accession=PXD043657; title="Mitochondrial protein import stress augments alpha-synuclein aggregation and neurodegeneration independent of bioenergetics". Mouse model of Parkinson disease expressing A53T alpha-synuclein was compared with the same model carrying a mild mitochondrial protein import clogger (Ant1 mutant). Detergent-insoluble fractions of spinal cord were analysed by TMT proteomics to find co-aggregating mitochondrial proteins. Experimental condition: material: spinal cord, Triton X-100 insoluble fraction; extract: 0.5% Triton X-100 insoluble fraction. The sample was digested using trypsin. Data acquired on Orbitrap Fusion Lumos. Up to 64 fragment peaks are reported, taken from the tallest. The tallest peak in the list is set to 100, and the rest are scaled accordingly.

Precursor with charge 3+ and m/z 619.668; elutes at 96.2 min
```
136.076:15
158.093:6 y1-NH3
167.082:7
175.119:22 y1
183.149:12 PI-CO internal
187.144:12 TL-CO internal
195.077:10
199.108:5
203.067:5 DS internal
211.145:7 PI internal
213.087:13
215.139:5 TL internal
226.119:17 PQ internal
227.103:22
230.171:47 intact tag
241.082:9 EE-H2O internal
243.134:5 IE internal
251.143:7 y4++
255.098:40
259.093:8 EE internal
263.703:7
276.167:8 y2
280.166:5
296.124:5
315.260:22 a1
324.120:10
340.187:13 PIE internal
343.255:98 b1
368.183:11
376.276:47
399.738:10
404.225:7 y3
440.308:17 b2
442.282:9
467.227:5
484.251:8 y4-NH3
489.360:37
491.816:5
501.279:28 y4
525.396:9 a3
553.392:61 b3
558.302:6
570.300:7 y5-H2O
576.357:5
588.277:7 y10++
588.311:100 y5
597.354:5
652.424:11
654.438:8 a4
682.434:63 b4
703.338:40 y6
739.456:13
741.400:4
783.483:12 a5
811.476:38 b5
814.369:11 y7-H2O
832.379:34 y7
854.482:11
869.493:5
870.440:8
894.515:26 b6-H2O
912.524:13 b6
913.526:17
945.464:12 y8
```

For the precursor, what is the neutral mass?
1855.982 Da, the result of (m/z minus 1.00728) times 3.

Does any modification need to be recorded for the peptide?
Yes; a TMT 6/10/11-plex tag on the N-terminus.

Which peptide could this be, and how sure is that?
[+229.1629]-LPIEETLEDSPQTR
How sure: almost certain, 99%

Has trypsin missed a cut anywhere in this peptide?
No missed cleavages.

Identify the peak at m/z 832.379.
That's y7 at m/z 832.379, in other words the last 7 residues (EDSPQTR), charge 1+.

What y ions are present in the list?
y1, y2, y3, y4, y5, y6, y7, y8 and y10.